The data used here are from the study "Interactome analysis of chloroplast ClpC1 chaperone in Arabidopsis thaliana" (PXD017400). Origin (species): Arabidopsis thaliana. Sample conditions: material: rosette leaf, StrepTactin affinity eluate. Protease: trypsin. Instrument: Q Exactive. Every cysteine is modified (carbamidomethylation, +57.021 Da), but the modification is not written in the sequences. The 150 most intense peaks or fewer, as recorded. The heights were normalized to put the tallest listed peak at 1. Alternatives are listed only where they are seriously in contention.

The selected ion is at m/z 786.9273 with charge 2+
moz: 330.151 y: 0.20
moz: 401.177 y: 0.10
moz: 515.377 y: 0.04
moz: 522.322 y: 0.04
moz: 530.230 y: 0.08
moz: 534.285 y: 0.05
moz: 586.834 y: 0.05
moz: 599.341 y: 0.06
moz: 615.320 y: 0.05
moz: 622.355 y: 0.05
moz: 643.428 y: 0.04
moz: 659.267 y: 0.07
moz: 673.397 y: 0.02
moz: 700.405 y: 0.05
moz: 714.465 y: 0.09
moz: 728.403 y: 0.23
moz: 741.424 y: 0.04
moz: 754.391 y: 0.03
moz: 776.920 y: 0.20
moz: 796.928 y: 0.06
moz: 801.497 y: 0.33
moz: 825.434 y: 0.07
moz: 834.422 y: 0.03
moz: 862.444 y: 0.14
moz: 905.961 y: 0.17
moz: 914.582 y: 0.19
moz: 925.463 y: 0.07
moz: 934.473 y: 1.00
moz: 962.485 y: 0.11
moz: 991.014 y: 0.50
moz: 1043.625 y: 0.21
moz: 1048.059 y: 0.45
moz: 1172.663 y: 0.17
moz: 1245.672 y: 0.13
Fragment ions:
515.377 y4
643.428 y5
714.465 y6
801.497 y7
914.582 y8
1043.625 y9
522.322 y9++
1172.663 y10
586.834 y10++
622.355 y11++
330.151 b3
401.177 b4
530.230 b5
659.267 b6
Assignment: [-17.0265]-QFAAEEISAQVLRK (almost certain)
PTMs: cyclisation to pyroglutamate on the N-terminus | Theoretical neutral mass: 1571.8308 Da | Matched intensity: 32% | Bonds covered: 8 of 13 | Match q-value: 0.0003